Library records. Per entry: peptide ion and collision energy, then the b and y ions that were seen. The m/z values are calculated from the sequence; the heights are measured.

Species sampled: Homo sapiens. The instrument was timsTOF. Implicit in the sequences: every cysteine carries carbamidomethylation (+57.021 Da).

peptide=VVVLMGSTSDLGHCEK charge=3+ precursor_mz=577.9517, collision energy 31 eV
199.144 / 5 b2
276.155 / 11 y2
298.213 / 15 b3
372.179 / 15 y6^2
411.297 / 12 b4
429.692 / 10 y7^2
436.186 / 32 y3
473.208 / 6 y8^2
523.732 / 11 y9^2
542.337 / 8 b5
567.248 / 26 y10^2
573.245 / 17 y4
595.759 / 39 y11^2
599.359 / 5 b6
630.266 / 46 y5
661.279 / 100 y12^2
686.391 / 14 b7
717.821 / 49 y13^2
743.350 / 21 y6
767.355 / 31 y14^2
816.890 / 18 y15^2
858.377 / 24 y7
945.409 / 24 y8
1046.457 / 19 y9
1133.489 / 16 y10
1190.511 / 34 y11
1321.551 / 8 y12
1434.635 / 8 y13

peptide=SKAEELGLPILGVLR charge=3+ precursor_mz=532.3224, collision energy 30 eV
384.261 / 42 y7^2
387.271 / 19 y3
444.293 / 100 y4
463.253 / 33 b9^2
545.257 / 12 b5
557.377 / 82 y5
654.382 / 15 b13^2
658.341 / 20 b6
670.461 / 17 y6
715.362 / 51 b7
767.514 / 29 y7
828.446 / 32 b8
937.619 / 16 y9
1038.583 / 29 b10

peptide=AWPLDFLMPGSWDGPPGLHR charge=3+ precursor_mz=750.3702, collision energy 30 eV
258.124 / 90 b2
468.261 / 63 b4
482.283 / 47 y4
517.762 / 90 y9^2
583.287 / 72 b5
638.315 / 83 y12^2
703.835 / 30 y13^2
730.356 / 49 b6
733.410 / 26 y7
760.377 / 100 y14^2
843.440 / 22 b7
891.425 / 42 y16^2
996.493 / 59 y18^2

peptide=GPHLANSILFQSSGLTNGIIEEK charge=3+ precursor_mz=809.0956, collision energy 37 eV
276.155 / 59 y2
405.198 / 64 y3
405.224 / 16 b4
452.243 / 39 y8^2
452.256 / 36 b9^2
476.262 / 30 b5
508.785 / 22 y9^2
518.282 / 14 y4
525.790 / 53 b10^2
589.819 / 15 b11^2
590.305 / 23 b6
624.328 / 38 y12^2
631.366 / 25 y5
633.336 / 39 b12^2
676.852 / 13 b13^2
677.337 / 22 b7
688.357 / 37 y13^2
688.388 / 66 y6
705.362 / 69 b14^2
761.891 / 35 y14^2
761.904 / 24 b15^2
790.421 / 100 b8
802.430 / 20 y7
812.428 / 18 b16^2
869.450 / 34 b17^2
897.960 / 41 b18^2
903.478 / 36 y8
903.505 / 60 b9
954.502 / 30 b19^2
975.513 / 15 y18^2
1011.044 / 20 b20^2
1016.562 / 31 y9
1050.573 / 42 b10
1067.573 / 47 y20^2
1073.584 / 33 y10
1075.566 / 17 b21^2
1160.616 / 45 y11
1178.632 / 25 b11
1247.648 / 25 y12
1265.664 / 14 b12
1352.696 / 41 b13
1375.706 / 30 y13
1409.717 / 12 b14

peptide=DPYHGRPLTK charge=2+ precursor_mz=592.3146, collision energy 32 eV
213.087 / 7 b2
248.160 / 17 y2
361.245 / 10 y3
376.150 / 14 b3
458.297 / 11 y4
513.209 / 11 b4
570.231 / 9 b5
614.398 / 19 y5
671.420 / 100 y6
726.332 / 11 b6
808.479 / 41 y7
936.469 / 8 b8
971.542 / 30 y8
1037.516 / 13 b9

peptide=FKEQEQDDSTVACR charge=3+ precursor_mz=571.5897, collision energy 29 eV
276.171 / 85 b2
331.661 / 54 b5^2
335.150 / 54 y2
347.171 / 56 y6^2
406.187 / 95 y3
453.204 / 58 b7^2
505.255 / 90 y4
510.717 / 69 b8^2
526.227 / 60 y9^2
533.272 / 44 b4
554.233 / 50 b9^2
606.303 / 50 y5
662.314 / 54 b5
693.335 / 60 y6
719.299 / 100 y12^2
790.373 / 46 b6
808.362 / 26 y7
905.400 / 16 b7
923.389 / 29 y8
1020.427 / 37 b8
1107.459 / 22 b9
1208.507 / 39 b10